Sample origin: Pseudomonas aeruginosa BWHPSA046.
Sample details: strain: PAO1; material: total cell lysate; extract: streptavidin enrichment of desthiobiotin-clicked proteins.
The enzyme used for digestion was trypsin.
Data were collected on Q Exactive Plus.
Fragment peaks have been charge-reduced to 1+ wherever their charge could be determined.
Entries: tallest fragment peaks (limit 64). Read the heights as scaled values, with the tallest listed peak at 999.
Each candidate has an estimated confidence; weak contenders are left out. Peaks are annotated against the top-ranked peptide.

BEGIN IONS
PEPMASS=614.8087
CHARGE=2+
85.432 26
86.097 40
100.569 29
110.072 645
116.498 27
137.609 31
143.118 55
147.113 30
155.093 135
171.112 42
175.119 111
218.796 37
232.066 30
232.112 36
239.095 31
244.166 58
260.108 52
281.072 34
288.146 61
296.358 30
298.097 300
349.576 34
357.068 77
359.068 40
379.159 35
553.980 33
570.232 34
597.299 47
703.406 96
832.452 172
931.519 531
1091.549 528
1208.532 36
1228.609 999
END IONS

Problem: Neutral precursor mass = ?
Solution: With 1.00728 as the proton mass, (m/z − 1.00728) × 2 = 1227.603 Da.

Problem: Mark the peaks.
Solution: 175.119 y1+ +R; 703.406 y6+; 832.452 y7+ +E; 931.519 y8+ +V; 1091.549 y9+ +C(+57.02); 298.097 b2+ +HC(+57.02); 379.159 b3-H2O+; 1228.609 parent+; 232.112 int C(+57.02)V-CO; 260.108 int C(+57.02)V; 86.097 imm. L/I; 110.072 imm. H

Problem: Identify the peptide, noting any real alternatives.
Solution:
- HC(+57.02)VETVNTIR | 0.99

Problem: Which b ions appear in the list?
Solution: b2.